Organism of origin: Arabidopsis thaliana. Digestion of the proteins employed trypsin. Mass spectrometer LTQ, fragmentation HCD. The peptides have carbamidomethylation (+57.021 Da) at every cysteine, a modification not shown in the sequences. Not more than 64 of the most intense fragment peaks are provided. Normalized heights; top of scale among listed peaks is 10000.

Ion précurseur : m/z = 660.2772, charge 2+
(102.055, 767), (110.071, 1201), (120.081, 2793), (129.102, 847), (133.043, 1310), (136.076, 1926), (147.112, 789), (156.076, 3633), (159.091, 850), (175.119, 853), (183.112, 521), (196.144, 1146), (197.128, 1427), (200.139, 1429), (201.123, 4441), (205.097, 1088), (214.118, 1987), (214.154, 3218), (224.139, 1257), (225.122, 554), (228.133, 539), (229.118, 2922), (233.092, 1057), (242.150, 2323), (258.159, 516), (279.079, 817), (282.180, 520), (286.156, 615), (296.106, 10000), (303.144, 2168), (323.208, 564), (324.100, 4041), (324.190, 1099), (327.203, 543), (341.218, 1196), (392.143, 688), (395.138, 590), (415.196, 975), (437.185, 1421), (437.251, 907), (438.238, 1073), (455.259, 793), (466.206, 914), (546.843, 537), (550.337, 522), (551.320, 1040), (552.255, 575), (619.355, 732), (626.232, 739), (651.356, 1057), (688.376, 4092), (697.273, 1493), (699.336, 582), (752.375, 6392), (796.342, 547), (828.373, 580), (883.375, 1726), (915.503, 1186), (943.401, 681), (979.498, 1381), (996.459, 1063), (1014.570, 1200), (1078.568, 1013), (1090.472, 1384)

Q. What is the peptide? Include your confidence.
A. CYLSVACYFH
Probability correct: 0.90

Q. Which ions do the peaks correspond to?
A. a2 (296.11), b2 (324.10), y1 (156.08), imm. F (120.08), y2 (303.14), imm. Y (136.08), y7 (883.38), y5 (697.27), b3 (437.19), a1 (133.04), imm. H (110.07), y8 (996.46), y3 (466.21), y4 (626.23), int ACY (395.14), y6 (796.34)

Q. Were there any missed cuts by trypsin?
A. No.

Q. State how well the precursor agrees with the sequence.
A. Calculated m/z: 660.2810; error: -5.8 ppm.

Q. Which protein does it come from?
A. Aspartic proteinase A3 (APA3, Q9XEC4), residues 118 to 127; number of other genes with the same peptide: 4.